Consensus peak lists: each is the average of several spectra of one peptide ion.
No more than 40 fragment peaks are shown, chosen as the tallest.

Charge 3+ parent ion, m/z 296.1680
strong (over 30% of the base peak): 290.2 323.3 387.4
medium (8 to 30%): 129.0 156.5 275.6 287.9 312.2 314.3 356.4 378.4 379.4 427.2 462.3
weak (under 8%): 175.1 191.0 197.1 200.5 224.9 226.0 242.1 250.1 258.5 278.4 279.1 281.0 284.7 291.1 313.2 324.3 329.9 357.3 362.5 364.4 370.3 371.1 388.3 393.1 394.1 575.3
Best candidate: LKAFDHR
Match probability: 99%
Modified residues: none
Elemental formula: C40H63N13O10
Calculated mass: 885.4821 Da
Backbone bonds with an ion: 6 of 6
Species: Escherichia coli
Order not shown by the fragments: none
Annotated peaks:
y2(2+)	156.5
y1	175.1
b2	242.1
y4(2+)	287.9
p-H2O(3+)	290.2
y2	312.2
y5-H2O(2+)	314.3
y5(2+)	323.3
y6-H2O(2+)	378.4
y6(2+)	387.4
y3	427.2
b5	575.3

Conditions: The sample was taken from Escherichia coli. Fragmentation: CID. The fragment scans are low resolution (about ±0.5 m/z).